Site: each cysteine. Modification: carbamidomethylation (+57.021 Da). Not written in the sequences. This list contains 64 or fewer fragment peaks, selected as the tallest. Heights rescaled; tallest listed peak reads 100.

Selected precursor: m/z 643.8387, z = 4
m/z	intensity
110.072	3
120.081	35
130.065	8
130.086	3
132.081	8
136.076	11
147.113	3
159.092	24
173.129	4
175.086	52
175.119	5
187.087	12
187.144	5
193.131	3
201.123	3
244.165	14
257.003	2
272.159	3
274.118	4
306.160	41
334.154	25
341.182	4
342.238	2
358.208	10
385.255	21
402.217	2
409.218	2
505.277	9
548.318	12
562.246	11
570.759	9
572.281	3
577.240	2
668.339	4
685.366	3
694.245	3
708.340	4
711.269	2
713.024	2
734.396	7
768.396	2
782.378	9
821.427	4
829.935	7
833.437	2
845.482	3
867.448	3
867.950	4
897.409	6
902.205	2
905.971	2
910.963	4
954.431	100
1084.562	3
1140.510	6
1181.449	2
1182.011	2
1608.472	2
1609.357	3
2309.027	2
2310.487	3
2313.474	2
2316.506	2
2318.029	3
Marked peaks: 175.119 y1 +R, 385.255 y3 +PI, 193.131 y3(2+), 548.318 y4 +Y, 734.396 y5 +W, 821.427 y6 +S, 829.935 y14(2+), 272.159 b3 +TGL, 409.218 b4 +H, 572.281 b5 +Y, 685.366 b6 +L, 402.217 y6-18(2+), 768.396 b7-18, 867.448 b16-18(2+), 867.950 b16-17(2+), 910.963 b17-18(2+), 244.165 a3, 110.072 imm H, 136.076 imm Y, 159.092 imm W
Potential peptides:
  TGLHYLTQPLRGPETSSWYPIR, probability 90%
Elemental formula: C118H178N32O33
Error: +0.9 ppm
Protein: Small ribosomal subunit protein mS33 (A0A0F7SVM5)
Position in protein: 33-54
Protein's organism: Phaffia rhodozyma
Probable second peptide in the scan: FWGDNYFNPK (2+), giving 147.113 y1, 334.154 b2, 358.208 y3, 505.277 y4, 668.339 y5, 782.378 y6, 897.409 y7, 954.431 y8, 1140.510 y9

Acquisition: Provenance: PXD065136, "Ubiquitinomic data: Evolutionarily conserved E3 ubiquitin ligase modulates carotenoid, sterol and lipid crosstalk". Taxonomy: Phaffia rhodozyma. Sample conditions: strain: CBS 6938; material: cells; time: 12 h culture; extract: K-ε-GG ubiquitin remnant peptide enrichment. Proteins were proteolysed with trypsin. How were the spectra acquired? On Q Exactive HF-X, using HCD.